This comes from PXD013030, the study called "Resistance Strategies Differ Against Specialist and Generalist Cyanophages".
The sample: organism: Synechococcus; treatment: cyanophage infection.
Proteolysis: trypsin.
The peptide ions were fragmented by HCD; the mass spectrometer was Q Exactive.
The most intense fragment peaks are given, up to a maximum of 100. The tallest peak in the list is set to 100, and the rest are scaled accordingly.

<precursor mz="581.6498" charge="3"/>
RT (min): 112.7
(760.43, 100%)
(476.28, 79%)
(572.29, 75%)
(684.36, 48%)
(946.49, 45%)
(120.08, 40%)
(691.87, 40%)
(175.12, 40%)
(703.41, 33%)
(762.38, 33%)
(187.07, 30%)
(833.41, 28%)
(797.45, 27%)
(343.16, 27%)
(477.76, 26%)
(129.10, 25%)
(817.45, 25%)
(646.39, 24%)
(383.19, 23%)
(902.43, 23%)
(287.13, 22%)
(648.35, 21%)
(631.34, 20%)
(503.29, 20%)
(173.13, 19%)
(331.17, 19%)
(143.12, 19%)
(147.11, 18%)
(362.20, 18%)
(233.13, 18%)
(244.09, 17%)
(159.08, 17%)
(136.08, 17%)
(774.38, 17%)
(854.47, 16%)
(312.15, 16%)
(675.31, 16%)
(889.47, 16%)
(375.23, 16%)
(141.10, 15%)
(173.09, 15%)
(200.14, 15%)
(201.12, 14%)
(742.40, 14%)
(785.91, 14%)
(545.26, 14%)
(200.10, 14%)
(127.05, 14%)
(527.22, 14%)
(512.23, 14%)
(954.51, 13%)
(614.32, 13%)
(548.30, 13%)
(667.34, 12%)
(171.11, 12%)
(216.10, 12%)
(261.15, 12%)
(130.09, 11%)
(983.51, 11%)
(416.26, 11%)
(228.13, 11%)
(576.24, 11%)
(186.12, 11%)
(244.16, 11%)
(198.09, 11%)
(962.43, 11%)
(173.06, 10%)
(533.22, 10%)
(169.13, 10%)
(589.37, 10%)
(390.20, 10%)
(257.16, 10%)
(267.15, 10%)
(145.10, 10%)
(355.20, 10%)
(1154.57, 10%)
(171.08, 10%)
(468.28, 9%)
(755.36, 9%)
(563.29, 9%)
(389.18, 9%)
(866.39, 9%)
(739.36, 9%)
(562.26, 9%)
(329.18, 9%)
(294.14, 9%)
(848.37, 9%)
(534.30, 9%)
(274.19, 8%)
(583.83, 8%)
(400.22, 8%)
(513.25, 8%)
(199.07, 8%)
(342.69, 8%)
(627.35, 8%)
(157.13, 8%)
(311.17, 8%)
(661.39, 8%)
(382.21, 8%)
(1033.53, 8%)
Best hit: K[Carbamidomethyl]LEQAGLGEGGGITTVR (tentative); else [Carbamidomethyl]-KLEQAGLGEGGGITTVR (doubtful); else KLE[Carbamidomethyl]QAGLGEGGGITTVR (doubtful)
Matched peaks (first sequence): b2-H2O++ at 141.10, y1 at 175.12, GLG internal at 228.13, GEG internal at 244.09, y2-NH3 at 257.16, y2 at 274.19, GGIT internal at 329.18, b6++ at 342.69, y3 at 375.23, y4 at 476.28, y5 at 589.37, b5 at 627.35, y6 at 646.39, b6-NH3 at 667.34, b6 at 684.36, y7 at 703.41, y8 at 760.43, b7 at 797.45, b8 at 854.47, y9 at 889.47, y10 at 946.49, b9 at 983.51, b12 at 1154.57